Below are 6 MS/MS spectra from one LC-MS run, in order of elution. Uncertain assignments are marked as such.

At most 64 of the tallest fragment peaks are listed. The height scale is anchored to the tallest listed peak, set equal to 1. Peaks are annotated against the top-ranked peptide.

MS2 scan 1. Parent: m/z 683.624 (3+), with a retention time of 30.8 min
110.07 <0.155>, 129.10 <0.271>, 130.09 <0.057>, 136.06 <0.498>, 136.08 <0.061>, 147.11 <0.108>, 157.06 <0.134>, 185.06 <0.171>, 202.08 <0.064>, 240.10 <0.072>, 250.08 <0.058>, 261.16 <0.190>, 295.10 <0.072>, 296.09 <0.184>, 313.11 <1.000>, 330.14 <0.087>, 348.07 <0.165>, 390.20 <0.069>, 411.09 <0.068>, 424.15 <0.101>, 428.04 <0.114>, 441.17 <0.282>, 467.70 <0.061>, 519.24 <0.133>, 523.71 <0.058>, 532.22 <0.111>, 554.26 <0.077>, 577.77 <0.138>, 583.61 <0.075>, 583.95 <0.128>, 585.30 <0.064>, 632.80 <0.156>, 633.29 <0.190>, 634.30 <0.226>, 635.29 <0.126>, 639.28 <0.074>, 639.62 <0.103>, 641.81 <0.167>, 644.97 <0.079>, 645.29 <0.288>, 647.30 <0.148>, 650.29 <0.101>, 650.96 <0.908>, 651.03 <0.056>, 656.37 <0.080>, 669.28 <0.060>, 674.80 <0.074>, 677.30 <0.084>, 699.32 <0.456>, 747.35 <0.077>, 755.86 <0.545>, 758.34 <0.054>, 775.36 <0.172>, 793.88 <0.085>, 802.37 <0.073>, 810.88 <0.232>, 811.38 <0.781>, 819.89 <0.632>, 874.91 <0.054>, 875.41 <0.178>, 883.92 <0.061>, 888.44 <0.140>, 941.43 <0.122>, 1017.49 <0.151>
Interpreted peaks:
ion	m/z
y1	147.11
y2	261.16
y3	390.20
y4	519.24
y5	647.30
y6	775.36
y7	888.44
y8	1017.49
y9 2+	577.77
y10 2+	641.81
y11 2+	699.32
y12 2+	755.86
y13 2+	819.89
y14 2+	883.92
y15 2+	941.43
b3	411.09
y1-H2O	129.10
y1-NH3	130.09
y10-H2O 2+	632.80
y10-NH3 2+	633.29
y12-NH3 2+	747.35
y13-H2O 2+	810.88
y13-NH3 2+	811.38
y14-H2O 2+	874.91
y14-NH3 2+	875.41
b2-H3PO4	185.06
b3-H3PO4	313.11
b4-H3PO4	441.17
b5-H3PO4	554.26
b6-H3PO4	669.28
b8-H3PO4 2+	467.70
b9-H3PO4 2+	532.22
precursor-H3PO4 3+	650.96
immonium H	110.07
Candidate: S[+79.9663]DQQLDQHELQQEENK (99%)

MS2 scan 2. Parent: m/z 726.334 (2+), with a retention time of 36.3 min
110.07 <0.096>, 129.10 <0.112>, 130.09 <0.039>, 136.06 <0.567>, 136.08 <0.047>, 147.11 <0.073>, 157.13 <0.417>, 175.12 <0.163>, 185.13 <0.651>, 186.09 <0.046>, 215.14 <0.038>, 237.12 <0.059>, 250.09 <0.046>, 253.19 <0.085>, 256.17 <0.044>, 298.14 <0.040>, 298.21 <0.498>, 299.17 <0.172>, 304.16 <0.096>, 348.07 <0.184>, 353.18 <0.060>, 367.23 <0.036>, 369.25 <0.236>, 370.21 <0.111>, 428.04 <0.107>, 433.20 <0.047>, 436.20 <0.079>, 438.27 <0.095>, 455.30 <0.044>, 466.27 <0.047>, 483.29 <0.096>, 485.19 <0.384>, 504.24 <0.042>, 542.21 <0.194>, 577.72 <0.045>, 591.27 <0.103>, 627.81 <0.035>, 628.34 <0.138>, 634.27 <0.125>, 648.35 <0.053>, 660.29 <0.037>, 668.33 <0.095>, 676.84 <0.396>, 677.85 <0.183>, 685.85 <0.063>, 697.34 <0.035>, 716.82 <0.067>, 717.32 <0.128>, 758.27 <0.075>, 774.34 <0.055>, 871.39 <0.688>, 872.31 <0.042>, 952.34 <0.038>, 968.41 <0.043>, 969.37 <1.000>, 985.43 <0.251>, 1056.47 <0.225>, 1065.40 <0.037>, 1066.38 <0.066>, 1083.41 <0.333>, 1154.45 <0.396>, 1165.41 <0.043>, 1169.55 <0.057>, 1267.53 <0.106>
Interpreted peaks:
ion	m/z
y1	175.12
y2	304.16
y3	433.20
y4	504.24
y5	591.27
y6	758.27
y7	872.31
y8	969.37
y8 2+	485.19
y9	1083.41
y9 2+	542.21
y10	1154.45
y10 2+	577.72
y11	1267.53
y11 2+	634.27
b2	185.13
b3	298.21
b4	369.25
b5	483.29
y6-H3PO4	660.29
y7-H3PO4	774.34
y8-H3PO4	871.39
y8-NH3	952.34
y8-H3PO4 2+	436.20
y9-H3PO4	985.43
y9-H2O	1065.40
y9-NH3	1066.38
y10-H3PO4	1056.47
y11-H3PO4	1169.55
b5-NH3	466.27
a2	157.13
a5	455.30
precursor-H2O 2+	717.32
int AN	186.09
int IAN	299.17
Candidate: AIIANPNS[+79.9663]SAEER (95%)

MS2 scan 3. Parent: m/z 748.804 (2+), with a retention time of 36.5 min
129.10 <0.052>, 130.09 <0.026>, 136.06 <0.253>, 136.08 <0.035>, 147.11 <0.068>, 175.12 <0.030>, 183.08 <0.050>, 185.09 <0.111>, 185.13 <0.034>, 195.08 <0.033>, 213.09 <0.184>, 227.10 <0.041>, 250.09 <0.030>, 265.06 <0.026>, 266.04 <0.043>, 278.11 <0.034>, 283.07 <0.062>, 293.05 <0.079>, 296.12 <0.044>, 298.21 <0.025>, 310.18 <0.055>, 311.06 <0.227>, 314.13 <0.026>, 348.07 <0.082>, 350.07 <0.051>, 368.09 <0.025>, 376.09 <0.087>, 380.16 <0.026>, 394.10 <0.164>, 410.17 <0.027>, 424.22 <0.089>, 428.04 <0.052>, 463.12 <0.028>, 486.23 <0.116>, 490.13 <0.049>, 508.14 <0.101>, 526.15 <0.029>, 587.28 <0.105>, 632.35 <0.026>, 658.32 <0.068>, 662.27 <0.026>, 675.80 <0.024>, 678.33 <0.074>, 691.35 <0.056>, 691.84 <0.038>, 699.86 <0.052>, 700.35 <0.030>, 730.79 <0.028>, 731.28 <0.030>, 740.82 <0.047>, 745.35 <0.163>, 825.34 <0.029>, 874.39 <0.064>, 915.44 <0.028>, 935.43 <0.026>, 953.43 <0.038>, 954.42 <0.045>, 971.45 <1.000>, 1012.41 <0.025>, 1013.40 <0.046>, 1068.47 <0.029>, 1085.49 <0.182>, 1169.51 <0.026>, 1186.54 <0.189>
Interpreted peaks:
ion	m/z
y1	147.11
y2	310.18
y3	424.22
y4	587.28
y5	658.32
y6	745.35
y7	874.39
y8	971.45
y8 2+	486.23
y9	1085.49
y10	1186.54
b2	311.06
b4	526.15
y1-H2O	129.10
y1-NH3	130.09
y8-H2O	953.43
y8-NH3	954.42
y9-NH3	1068.47
y10-NH3	1169.51
b2-H3PO4	213.09
b2-H2O	293.05
b3-H3PO4	314.13
b3-H2O	394.10
b4-H2O	508.14
a2	283.07
int PE	227.10
int YN	278.11
int PESAYN	662.27
immonium Y	136.08
Candidate: [+42.0106]-S[+79.9663]TTNPESAYNYK (75%); or [+42.0106]-ST[+79.9663]TNPESAYNYK (20%)

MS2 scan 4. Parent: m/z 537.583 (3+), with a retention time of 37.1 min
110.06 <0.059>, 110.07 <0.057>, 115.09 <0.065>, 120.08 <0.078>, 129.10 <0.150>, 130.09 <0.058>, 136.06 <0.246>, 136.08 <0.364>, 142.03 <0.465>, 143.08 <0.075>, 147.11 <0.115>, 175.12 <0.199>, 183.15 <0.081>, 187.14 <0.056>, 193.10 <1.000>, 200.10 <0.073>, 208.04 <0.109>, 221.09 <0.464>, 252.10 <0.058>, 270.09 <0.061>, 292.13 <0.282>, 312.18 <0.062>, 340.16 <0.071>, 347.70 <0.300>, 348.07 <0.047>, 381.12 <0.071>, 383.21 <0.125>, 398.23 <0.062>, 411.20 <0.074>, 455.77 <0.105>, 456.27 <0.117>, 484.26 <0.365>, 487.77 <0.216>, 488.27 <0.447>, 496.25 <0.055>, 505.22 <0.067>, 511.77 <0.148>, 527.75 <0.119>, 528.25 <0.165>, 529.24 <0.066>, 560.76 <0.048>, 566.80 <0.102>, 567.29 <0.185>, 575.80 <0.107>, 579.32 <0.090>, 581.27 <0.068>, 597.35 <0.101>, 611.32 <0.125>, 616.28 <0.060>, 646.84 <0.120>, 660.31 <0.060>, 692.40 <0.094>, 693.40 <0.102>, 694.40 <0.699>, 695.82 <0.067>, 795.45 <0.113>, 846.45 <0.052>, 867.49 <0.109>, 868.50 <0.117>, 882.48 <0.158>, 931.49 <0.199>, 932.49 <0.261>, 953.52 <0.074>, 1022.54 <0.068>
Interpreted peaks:
ion	m/z
y1	175.12
y2	312.18
y3	383.21
y4	484.26
y5	597.35
y6	694.40
y6 2+	347.70
y7	795.45
y7 2+	398.23
y8	882.48
y9	953.52
y10 2+	560.76
y12 2+	660.31
y13 2+	695.82
b2	221.09
b3	292.13
y10-H3PO4	1022.54
y10-H3PO4 2+	511.77
y11-H3PO4 2+	575.80
y11-NH3 2+	616.28
y12-H3PO4 2+	611.32
y13-H3PO4 2+	646.84
a2	193.10
int AA-CO	115.09
int AA	143.08
int AQ	200.10
immonium H	110.07
immonium Y	136.08
Candidate: GYAAQS[+79.9663]ASTPLTAHR (99%)

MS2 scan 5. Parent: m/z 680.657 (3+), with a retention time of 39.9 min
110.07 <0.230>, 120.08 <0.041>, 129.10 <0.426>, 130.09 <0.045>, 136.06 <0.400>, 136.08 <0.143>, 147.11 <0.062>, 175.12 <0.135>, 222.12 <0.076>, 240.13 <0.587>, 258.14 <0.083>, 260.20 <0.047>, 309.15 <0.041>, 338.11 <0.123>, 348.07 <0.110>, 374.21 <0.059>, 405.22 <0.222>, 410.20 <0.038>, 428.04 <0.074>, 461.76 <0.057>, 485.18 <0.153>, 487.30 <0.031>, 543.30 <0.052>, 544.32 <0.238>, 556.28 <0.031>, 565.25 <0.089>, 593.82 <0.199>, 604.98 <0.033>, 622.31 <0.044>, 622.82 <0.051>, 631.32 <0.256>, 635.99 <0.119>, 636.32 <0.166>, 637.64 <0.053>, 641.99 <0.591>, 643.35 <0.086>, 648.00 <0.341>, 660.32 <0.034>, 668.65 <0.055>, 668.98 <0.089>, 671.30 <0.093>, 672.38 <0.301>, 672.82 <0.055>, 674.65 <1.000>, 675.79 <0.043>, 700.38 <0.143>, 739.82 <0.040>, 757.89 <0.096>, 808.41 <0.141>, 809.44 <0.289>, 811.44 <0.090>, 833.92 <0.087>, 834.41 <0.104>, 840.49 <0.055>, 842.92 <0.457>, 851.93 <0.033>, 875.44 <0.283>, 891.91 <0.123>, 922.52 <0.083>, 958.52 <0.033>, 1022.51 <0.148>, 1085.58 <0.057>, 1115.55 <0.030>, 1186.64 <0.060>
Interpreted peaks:
ion	m/z
y1	175.12
y3	374.21
y4	487.30
y5	544.32
y6	672.38
y7	809.44
y7 2+	405.22
y8	922.52
y8 2+	461.76
y9	1085.58
y9 2+	543.30
y10	1186.64
y10 2+	593.82
y11 2+	643.35
y12 2+	700.38
y13 2+	757.89
y14 2+	808.41
y15 2+	891.91
y16 3+	637.64
b2	258.14
y15-H3PO4 2+	842.92
b2-H2O	240.13
b11-H2O 2+	675.79
b12-H2O 2+	739.82
precursor-H3PO4 3+	648.00
precursor-H2O 3+	674.65
immonium H	110.07
immonium Y	136.08
Candidate: EKS[+79.9663]TDNVTYLHQGIAQR (95%)

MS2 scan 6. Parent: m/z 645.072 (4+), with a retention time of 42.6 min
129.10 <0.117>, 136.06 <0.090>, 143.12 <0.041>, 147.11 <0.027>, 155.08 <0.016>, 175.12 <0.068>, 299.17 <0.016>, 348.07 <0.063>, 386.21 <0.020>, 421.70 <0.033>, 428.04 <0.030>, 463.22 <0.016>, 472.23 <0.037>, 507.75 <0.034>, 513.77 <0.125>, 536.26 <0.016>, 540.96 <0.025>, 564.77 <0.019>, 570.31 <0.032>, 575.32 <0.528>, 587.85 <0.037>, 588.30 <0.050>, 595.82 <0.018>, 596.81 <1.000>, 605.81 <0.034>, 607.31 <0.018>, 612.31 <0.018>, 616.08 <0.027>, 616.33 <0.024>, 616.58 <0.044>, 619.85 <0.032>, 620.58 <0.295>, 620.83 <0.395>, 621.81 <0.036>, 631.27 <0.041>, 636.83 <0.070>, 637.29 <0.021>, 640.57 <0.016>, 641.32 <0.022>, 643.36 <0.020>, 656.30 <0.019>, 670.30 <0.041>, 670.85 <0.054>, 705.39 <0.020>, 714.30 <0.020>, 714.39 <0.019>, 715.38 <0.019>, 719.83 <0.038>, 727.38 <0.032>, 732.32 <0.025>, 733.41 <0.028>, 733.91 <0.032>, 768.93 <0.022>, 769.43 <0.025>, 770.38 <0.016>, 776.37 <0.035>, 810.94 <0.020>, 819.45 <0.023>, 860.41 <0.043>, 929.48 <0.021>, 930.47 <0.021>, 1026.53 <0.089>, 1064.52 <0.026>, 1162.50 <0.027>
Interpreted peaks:
ion	m/z
y1	175.12
y3	386.21
y5	643.36
y6	714.39
y9	929.48
y10	1026.53
y10 2+	513.77
y11 2+	570.31
y12 2+	619.85
y15 2+	733.41
y16 2+	768.93
b5	631.27
b6	732.32
b7	860.41
b12 2+	670.30
b13 2+	719.83
b14 2+	776.37
b6-H2O	714.30
b7-H2O 2+	421.70
b8-H3PO4 2+	472.23
b9-H3PO4 2+	507.75
b10-H3PO4 2+	536.26
b11-H3PO4 2+	564.77
b13-H3PO4 2+	670.85
b14-H3PO4 2+	727.38
precursor-H3PO4 4+	620.58
precursor-H2O 4+	640.57
int AGGI	299.17
precursor-H3PO4 4+ iso1	620.83
y15 2+ iso1	733.91
y16 2+ iso1	769.43
Candidate: RSEEETKT[+79.9663]AGGIVLPGSAAEKPNR (70%); or RSEEET[+79.9663]KTAGGIVLPGSAAEKPNR (30%)

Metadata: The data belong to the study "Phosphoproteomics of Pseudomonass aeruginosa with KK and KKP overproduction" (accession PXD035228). The sample was obtained from Pseudomonas aeruginosa PAO1. The sample: strain: PAO1; genotype: overexpression of pfkA-pfkB-pfpC (KKP) from pHERD20T; treatment: L-arabinose induction; medium: LB with ampicillin. The digest was prepared with trypsin. MS instrument: Q Exactive HF | fragmentation: HCD.